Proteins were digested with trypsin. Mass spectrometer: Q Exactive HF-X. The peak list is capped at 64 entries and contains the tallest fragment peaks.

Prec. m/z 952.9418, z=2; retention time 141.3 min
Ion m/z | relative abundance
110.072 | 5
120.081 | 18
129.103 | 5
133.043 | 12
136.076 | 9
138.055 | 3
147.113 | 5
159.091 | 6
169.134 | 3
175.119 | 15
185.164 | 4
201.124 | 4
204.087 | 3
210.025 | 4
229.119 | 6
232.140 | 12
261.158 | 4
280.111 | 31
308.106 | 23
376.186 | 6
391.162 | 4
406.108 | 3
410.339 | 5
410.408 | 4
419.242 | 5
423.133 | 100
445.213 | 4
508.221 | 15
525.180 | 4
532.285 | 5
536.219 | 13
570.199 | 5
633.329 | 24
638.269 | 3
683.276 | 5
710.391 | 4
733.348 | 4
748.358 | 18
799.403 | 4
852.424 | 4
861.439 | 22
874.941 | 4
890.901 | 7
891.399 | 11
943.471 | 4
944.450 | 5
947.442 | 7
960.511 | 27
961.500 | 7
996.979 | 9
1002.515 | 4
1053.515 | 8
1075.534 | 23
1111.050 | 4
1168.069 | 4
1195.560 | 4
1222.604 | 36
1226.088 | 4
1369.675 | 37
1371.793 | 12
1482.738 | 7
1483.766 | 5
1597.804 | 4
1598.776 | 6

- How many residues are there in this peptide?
  Number of residues: 15.

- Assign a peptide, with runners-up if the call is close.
  C(+57.02)FN(+0.98)IFFDVIDTNKDR
Reliability: 0.99

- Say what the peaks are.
  imm F at 120.081, a1 at 133.043, y1 at 175.119, N(+0.98)I-28 internal at 201.124, N(+0.98)I internal at 229.119, IF internal at 261.158, a2 at 280.111, b2 at 308.106, FN(+0.98)I internal at 376.186, b3-17 at 406.108, b3 at 423.133, a4 at 508.221, y4 at 532.285, b4 at 536.219, y5 at 633.329, b5 at 683.276, y6 at 748.358, y13(2+) at 799.403, y7 at 861.439, y8-17 at 943.471, y8 at 960.511, y9 at 1075.534, y10 at 1222.604, y11 at 1369.675, y12 at 1482.738, y13 at 1597.804

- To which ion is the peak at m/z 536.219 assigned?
  Identity of m/z 536.219: b4 - the first 4 residues (CFNI), charge 1+.

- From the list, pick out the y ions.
  y1, y4, y5, y6, y7, y8, y9, y10, y11, y12 and y13.

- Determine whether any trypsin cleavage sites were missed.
  The sequence shows 1: after K13.

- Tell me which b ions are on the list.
  b2, b3, b4 and b5.